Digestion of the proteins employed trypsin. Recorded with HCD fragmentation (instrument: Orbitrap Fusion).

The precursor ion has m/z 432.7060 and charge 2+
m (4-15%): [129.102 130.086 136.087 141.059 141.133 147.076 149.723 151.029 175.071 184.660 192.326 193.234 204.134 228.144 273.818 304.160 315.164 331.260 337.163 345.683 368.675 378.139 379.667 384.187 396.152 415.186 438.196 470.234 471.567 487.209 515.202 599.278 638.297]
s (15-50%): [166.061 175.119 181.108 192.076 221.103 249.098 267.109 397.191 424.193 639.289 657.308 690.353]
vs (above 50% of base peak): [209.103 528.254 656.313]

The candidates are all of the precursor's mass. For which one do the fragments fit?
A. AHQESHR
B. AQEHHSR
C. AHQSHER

The answer is C, AHQSHER.

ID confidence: firm
Peaks accounted for:
175.119  y1+
304.160  y2+
528.254  y4+
656.313  y5+
397.191  y6++
209.103  b2+
337.163  b3+
424.193  b4+
638.297  y5-H2O+
639.289  y5-NH3+
181.108  a2+
249.098  HE-H2O internal
267.109  HE internal